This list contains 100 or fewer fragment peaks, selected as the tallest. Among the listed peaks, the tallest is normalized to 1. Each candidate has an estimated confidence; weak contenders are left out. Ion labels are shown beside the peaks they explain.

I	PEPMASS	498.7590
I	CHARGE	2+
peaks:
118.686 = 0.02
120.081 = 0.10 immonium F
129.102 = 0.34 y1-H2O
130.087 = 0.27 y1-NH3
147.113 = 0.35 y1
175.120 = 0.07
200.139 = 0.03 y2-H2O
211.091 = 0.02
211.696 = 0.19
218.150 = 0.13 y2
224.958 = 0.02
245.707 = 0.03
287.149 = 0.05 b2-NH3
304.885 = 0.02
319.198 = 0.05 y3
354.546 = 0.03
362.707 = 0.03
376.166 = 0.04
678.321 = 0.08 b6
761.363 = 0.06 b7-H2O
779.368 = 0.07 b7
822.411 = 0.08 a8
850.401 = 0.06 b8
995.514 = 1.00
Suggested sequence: FRTGSETAK (90%)
Molecular formula: C42H69N13O15
Calculated monoisotopic mass: 995.5036 Da
Mass error: -0.2 ppm
Share of listed intensity explained: 53%
Bond coverage: 3 of 8
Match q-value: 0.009
Neutral mass: 995.503 Da

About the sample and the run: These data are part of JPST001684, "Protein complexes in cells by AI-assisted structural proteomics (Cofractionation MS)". The sample material stems from Bacillus subtilis subsp. subtilis str. 168. Sample conditions: strain: 168. Proteolysis: trypsin. Spectra were acquired on Q Exactive.